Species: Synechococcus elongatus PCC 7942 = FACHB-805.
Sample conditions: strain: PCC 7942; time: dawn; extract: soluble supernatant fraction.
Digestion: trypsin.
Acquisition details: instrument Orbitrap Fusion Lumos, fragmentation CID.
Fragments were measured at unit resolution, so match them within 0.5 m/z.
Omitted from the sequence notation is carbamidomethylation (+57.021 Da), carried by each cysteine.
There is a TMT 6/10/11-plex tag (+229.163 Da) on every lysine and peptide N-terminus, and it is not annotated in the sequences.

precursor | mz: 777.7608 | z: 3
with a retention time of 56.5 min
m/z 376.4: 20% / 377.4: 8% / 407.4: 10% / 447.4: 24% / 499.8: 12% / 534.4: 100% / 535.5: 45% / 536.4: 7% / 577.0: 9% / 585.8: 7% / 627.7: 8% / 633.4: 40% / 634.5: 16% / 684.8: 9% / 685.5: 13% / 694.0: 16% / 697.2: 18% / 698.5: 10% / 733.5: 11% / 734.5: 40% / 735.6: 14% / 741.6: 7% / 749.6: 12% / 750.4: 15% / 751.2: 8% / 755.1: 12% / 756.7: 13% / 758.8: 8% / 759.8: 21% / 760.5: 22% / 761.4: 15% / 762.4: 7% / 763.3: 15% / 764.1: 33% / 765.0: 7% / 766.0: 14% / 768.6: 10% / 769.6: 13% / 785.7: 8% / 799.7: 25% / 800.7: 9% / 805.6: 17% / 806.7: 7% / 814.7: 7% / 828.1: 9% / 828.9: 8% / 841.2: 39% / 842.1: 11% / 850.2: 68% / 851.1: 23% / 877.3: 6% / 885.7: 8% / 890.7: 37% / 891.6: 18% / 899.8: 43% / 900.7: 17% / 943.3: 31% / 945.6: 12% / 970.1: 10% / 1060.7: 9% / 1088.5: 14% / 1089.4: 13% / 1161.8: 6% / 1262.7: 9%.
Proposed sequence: RGQIEGQATTN[Ammonia-loss]GTATVSAK (fair)
Precursor neutral mass: 2330.261 Da
Identified fragments:
- y3, 534.4
- b15++, 850.2
- y3 M+1, 535.5
- b16++, 899.8
- y4, 633.4
- y5, 734.5
- b15-H2O++, 841.2
- b16-H2O++, 890.7
- b13++, 764.1
- b17++, 943.3
- b14++, 799.7
- y2, 447.4
- y1, 376.4
- y6, 805.6
- y4 M+1, 634.5
- y5 M+1, 735.6
- b7++, 499.8
- b13-H2O++, 755.1
- b5++, 407.4
- b9-H2O++, 577.0
- y9, 1060.7
- y11, 1262.7
- y14-H2O++, 751.2
- y6 M+1, 806.7
- b9++, 585.8
- y10, 1161.8